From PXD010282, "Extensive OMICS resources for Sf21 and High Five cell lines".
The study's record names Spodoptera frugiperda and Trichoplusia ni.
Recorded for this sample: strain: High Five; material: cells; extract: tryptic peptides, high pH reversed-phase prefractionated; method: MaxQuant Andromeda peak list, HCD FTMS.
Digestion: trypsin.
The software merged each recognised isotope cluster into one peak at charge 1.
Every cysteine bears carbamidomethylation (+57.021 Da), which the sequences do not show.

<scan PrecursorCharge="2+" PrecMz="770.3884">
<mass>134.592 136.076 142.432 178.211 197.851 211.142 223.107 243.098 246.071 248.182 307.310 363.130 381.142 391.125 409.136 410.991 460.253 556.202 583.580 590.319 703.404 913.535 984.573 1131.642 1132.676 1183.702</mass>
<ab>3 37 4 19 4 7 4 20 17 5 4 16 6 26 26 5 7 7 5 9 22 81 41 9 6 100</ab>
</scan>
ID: [Carbamyl]-DSYFAPILSQLDK 0.45; or [Carbamyl]-DSYFAPIISQLDK 0.45
Measured neutral mass: 1538.762 Da
Peak labels (first sequence): [(590.319, "y5+"), (703.404, "y6+"), (913.535, "y8+"), (984.573, "y9+"), (1131.642, "y10+"), (246.071, "b2+"), (409.136, "b3+"), (556.202, "b4+"), (391.125, "b3-H2O+"), (381.142, "a3+"), (211.142, "int(PI)"), (136.076, "Imm-Y")]